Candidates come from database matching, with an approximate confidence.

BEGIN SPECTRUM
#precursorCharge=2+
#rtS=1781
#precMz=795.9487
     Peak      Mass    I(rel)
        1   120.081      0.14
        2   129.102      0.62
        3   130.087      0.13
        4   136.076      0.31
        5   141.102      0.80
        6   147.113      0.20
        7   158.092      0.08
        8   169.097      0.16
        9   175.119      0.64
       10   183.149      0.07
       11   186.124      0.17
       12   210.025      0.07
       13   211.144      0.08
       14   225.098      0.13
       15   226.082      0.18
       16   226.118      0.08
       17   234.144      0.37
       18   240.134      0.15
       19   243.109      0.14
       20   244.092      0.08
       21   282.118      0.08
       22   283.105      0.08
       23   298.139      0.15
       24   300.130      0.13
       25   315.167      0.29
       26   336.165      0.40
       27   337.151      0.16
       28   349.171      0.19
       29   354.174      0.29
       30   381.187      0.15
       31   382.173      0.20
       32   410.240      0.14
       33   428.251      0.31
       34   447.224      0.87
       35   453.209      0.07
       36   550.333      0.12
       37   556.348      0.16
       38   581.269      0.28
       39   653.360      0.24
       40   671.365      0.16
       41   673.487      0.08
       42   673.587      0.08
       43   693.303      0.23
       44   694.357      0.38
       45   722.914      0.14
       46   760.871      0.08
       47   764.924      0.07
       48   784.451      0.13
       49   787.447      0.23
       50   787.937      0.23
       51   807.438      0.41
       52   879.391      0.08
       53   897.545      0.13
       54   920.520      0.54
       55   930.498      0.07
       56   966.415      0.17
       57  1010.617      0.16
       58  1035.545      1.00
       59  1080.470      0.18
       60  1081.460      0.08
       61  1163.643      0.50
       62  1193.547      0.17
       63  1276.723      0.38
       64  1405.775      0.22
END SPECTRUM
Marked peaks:
mz,ion
1035.545,y8
175.119,y1
920.520,y7
1163.643,y9
807.438,y6
1276.723,y10
694.357,y5
136.076,imm. Y
428.251,b3
315.167,b2
581.269,y4
653.360,b5-H2O
1405.775,y11
186.124,b1
556.348,b4
671.365,b5
1010.617,b8
298.139,b2-NH3
410.240,b3-H2O
784.451,b6
897.545,b7
158.092,y1-NH3
453.209,y3
Top candidate: (cam)-KEIKDILIQYDR, probability 0.65; K(cam)EIKDILIQYDR, probability 0.20
Protein match: Small ribosomal subunit protein uS9 (RPS16, P62249)
Residues: 106-117
Protein's organism: Homo sapiens

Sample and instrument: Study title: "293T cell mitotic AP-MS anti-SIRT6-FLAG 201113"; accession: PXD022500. Sample species: Homo sapiens. The study asks how SIRT6 and the anaphase-promoting complex (APC/C) regulate each other during mitosis. HEK293T cells stably expressing FLAG-tagged SIRT6 or an empty vector were arrested in mitosis with paclitaxel, and anti-FLAG immunoprecipitates were analysed by affinity purification mass spectrometry to find SIRT6 interaction partners. Sample details: strain: HEK293T; material: cells; treatment: paclitaxel (mitotic arrest); time: mitosis; medium: DMEM with 10% fetal bovine serum; extract: anti-FLAG immunoprecipitation, in-gel digest. Proteins were digested with trypsin. MS/MS on Q Exactive HF, fragmentation by HCD.